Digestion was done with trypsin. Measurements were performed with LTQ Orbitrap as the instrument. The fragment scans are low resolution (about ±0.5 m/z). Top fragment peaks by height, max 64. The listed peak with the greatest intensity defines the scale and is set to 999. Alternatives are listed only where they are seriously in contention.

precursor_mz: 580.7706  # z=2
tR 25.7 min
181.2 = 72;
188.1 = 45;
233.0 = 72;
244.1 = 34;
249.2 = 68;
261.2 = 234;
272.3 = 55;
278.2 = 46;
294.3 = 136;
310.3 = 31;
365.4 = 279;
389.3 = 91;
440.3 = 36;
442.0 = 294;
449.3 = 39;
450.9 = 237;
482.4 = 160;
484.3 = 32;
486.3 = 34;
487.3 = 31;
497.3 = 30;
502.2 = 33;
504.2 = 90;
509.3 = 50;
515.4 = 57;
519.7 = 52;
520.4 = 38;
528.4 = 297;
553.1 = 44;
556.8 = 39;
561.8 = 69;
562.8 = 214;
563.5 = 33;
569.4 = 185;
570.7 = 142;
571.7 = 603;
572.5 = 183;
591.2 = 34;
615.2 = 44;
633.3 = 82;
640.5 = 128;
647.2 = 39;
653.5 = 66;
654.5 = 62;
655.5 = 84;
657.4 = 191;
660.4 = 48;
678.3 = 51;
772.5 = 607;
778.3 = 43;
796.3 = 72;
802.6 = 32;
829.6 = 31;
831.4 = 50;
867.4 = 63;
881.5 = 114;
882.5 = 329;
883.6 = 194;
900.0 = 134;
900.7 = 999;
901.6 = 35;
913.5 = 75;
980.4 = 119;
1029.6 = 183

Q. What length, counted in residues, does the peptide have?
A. 9 residues long.

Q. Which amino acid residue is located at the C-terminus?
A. Arginine (R)

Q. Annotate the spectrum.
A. y1 = 181.2, y2 = 294.3, y3 = 365.4, y4 = 528.4, y5 = 657.4, y6 = 772.5, y7 = 900.7, y7++ = 450.9, y8 = 1029.6, y8++ = 515.4, b2 = 261.2, b3 = 389.3, b4 = 504.2, b5 = 633.3, b6 = 796.3, b7 = 867.4, b8 = 980.4, y7-H2O++ = 442.0, b4-H2O = 486.3, b5-H2O = 615.2, b6-H2O = 778.3, a2 = 233.0, precursor-H2O++ = 571.7, y7 isotope = 901.6

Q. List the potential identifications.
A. MEQDEYALR(+6), probability 99%